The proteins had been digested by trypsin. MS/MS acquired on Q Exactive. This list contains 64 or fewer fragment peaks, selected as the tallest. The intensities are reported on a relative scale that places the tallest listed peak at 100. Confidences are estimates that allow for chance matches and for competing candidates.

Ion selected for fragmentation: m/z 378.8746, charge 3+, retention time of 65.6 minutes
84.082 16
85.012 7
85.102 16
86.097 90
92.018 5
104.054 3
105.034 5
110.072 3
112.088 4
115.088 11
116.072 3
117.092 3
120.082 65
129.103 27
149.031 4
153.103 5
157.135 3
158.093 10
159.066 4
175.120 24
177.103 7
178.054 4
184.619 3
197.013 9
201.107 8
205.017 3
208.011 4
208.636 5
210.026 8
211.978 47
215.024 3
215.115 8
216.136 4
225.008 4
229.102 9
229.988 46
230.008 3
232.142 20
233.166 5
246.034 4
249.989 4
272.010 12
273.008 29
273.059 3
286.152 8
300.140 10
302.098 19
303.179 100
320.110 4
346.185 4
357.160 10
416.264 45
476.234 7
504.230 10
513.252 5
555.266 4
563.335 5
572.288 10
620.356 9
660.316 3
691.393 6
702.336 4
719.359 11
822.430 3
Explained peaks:
ion	m/z
immonium K-NH3	84.082
immonium L/I	86.097
immonium M	104.054
immonium R-NH3	112.088
immonium F	120.082
y1-NH3+	158.093
y1+	175.120
int. PM-CO	201.107
y4++	208.636
y2-NH3+	215.115
b2+	216.136
int. PM	229.102
y2+	232.142
y3-NH3+	286.152
int. PMA	300.140
y3+	303.179
int. PMAG	357.160
y4+	416.264
int. PMAGF	504.230
b6-NH3+	555.266
y5+	563.335
b6+	572.288
y6+	620.356
y7+	691.393
b7-NH3+	702.336
b7+	719.359
y8+	822.430
Possible sequences:
1. SKPMAGFIAGR 98%
Calculated mass: 1133.6015 Da | Backbone bonds with an ion: 9 of 10 | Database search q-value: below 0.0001 | Observed mass: 1133.602 Da